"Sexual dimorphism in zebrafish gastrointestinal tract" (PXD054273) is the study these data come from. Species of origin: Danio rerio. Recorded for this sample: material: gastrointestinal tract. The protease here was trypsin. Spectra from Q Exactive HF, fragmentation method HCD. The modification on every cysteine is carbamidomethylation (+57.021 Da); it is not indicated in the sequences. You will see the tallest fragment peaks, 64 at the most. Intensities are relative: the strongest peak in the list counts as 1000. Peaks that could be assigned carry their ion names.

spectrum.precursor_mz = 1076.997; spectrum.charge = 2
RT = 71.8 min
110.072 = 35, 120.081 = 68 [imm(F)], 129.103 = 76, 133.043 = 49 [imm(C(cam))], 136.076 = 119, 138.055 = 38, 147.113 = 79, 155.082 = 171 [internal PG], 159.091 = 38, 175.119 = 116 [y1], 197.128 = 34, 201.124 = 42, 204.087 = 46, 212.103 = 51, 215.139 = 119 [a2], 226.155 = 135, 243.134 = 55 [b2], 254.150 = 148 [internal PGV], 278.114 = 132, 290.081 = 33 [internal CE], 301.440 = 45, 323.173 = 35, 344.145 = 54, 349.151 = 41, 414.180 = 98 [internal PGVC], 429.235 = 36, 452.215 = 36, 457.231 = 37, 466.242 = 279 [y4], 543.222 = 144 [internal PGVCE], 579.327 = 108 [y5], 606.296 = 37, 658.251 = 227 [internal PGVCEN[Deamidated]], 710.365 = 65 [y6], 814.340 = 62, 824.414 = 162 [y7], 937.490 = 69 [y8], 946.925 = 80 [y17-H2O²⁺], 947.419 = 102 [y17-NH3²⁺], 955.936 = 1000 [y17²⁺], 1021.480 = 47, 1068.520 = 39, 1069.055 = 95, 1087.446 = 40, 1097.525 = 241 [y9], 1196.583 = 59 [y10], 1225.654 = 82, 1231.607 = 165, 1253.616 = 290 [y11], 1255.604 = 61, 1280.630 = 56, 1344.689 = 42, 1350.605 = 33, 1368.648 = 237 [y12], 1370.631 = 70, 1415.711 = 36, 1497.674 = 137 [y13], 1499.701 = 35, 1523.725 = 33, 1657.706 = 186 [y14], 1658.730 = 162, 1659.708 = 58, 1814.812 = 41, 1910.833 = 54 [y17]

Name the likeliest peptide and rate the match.
EIPGVCEN[Deamidated]GVCINMIGSFR
Confidence: almost certain, 99%